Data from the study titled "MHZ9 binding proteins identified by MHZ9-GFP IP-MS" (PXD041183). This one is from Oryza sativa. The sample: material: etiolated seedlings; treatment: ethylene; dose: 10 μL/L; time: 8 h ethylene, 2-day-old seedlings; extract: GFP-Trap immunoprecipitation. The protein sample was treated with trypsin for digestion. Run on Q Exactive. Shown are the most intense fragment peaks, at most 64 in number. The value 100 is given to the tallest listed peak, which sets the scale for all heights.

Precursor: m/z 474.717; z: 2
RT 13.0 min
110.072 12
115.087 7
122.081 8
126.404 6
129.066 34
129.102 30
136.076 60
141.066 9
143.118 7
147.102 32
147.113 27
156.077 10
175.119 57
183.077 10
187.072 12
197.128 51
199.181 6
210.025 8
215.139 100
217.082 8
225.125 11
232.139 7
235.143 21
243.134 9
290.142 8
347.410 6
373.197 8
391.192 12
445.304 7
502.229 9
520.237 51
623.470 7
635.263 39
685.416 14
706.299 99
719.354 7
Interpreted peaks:
y1	175.119
int(AD)	187.072
a2	215.139
int(TD)	217.082
b2-H2O	225.125
b2	243.134
y2	290.142
y3	391.192
y4-H2O	502.229
y4	520.237
y5	635.263
y6	706.299
Likeliest peptide: EIADETDR, probability 99%
Calculated monoisotopic mass: 947.4196 Da
Matched intensity: 51%
Bond coverage: 6 of 7
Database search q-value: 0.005
Observed mass: 947.419 Da